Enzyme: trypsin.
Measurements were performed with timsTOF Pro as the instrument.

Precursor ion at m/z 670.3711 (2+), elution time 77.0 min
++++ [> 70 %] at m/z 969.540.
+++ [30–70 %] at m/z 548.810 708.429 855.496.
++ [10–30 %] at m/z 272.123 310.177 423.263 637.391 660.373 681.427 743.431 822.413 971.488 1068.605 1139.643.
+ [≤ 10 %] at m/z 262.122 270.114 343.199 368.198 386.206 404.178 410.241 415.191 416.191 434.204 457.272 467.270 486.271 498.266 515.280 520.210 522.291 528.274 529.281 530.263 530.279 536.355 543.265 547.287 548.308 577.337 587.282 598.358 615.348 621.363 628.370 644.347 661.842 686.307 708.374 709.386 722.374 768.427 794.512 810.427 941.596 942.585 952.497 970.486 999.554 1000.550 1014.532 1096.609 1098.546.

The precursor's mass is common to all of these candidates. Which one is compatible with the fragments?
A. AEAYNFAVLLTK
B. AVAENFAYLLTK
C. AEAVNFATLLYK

C. The matched b and y ions number 3 for A, 4 for B and 9 for C.

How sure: very strong
Identified fragments:
b_3+ 272.123
y_2+ 310.177
y_3+ 423.263
internal NFAT 434.204
y_5+ 637.391
b_7-NH3+ 686.307
y_6+ 708.429
y_7+ 855.496
y_8+ 969.540
y_9+ 1068.605
y_10+ 1139.643